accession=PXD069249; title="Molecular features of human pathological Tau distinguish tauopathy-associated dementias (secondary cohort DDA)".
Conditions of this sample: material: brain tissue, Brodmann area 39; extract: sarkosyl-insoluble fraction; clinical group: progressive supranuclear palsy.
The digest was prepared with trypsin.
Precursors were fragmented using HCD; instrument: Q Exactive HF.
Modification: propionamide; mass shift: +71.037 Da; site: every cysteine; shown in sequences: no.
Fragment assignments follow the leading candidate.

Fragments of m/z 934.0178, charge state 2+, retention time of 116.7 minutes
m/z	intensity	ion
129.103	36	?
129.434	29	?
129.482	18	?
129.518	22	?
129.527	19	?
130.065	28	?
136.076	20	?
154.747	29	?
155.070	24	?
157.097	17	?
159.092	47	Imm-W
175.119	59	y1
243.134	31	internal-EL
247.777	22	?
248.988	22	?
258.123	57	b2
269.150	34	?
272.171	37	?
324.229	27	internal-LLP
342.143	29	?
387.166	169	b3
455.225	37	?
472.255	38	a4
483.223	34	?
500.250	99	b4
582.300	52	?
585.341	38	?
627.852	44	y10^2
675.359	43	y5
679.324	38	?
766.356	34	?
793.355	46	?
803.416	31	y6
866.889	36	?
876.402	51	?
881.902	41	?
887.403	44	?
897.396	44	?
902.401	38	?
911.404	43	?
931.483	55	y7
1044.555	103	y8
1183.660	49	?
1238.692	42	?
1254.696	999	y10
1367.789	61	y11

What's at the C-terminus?
Arginine, R.

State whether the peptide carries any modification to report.
The answer is no.

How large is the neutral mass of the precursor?
1866.021 Da. Working: subtract the proton mass 1.00728 from the m/z, then multiply by 2.

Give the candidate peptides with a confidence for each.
{"WAELLPLLQQCQVVR": "99%"}

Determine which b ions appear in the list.
b2, b3 and b4.